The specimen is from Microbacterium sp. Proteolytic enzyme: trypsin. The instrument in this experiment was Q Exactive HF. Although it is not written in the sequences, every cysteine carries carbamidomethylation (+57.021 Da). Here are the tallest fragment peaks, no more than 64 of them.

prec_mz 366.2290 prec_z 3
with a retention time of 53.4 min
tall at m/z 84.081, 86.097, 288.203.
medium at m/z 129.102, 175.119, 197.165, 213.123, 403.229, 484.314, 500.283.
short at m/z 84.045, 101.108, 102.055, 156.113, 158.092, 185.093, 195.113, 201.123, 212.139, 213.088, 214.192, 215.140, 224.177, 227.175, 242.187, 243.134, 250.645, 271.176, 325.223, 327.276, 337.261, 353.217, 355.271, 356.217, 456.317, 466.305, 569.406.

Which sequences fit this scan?
KILELPDLR [very strong, 99%]

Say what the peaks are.
175.119: y1
288.203: y2
403.229: y3
500.283: y4
250.645: y4++
242.187: b2
355.271: b3
484.314: b4
158.092: y1-NH3
271.176: y2-NH3
224.177: b2-H2O
337.261: b3-H2O
466.305: b4-H2O
101.108: a1
214.192: a2
327.276: a3
456.317: a4
185.093: int. PD-CO
213.088: int. PD
215.140: int. LE-CO
227.175: int. IL
243.134: int. LE
356.217: int. ILE
84.045: imm(E-H2O)
84.081: imm(K-NH3)
86.097: imm(L/I)
102.055: imm(E)

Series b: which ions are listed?
b2, b3 and b4.

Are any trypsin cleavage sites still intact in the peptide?
The number of missed sites is 1: after K1.